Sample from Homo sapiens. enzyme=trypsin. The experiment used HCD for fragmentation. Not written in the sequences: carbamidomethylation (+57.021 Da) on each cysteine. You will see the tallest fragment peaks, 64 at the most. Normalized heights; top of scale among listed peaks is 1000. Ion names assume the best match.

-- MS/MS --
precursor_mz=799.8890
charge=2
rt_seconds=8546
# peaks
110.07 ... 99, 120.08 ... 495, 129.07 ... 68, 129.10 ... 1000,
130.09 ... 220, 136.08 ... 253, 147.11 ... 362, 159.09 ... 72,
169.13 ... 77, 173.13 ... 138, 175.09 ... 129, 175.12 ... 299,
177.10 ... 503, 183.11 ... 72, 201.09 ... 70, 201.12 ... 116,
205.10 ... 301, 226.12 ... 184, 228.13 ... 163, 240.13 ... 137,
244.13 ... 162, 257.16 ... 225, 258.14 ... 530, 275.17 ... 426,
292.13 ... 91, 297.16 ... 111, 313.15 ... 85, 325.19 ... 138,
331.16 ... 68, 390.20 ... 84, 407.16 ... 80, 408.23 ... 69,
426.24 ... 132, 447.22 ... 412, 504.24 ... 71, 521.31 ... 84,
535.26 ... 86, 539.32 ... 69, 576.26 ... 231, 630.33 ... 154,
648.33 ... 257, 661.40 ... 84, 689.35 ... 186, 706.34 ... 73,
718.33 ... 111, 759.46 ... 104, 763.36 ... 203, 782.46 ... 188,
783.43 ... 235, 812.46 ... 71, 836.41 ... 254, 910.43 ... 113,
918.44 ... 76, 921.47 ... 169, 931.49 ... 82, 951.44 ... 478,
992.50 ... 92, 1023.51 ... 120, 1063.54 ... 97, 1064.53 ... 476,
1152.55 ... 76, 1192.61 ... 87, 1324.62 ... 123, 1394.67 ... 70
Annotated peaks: 129.10 is y1-18 | 258.14 is y2-17 | 177.10 is a2 | 120.08 is F immonium | 951.44 is y8 | 1064.53 is y9 | 275.17 is y2 | 447.22 is y4 | 147.11 is y1 | 205.10 is b2 | 648.33 is b6 | 836.41 is y7 | 576.26 is y5 | 257.16 is y2-18 | 130.09 is y1-17 | 763.36 is b7 | 689.35 is y6 | 244.13 is int. DK | 630.33 is b6-18 | 1324.62 is b12 | 1023.51 is b9 | 910.43 is b8 | 292.13 is b3 | 1192.61 is y10 | 535.26 is b5 | 313.15 is int. SDK-18 | 390.20 is y3 | 407.16 is b4 | 1152.55 is b10 | 1394.67 is y12 | 331.16 is int. SDK
Match: GFSDKLDFLEGDQK
Estimated confidence: 99%
Chemical formula: C71H107N17O25; Mass error: +0.7 ppm; Source protein: Probable rRNA-processing protein EBP2 (EBNA1BP2, Q99848); Protein's organism: Homo sapiens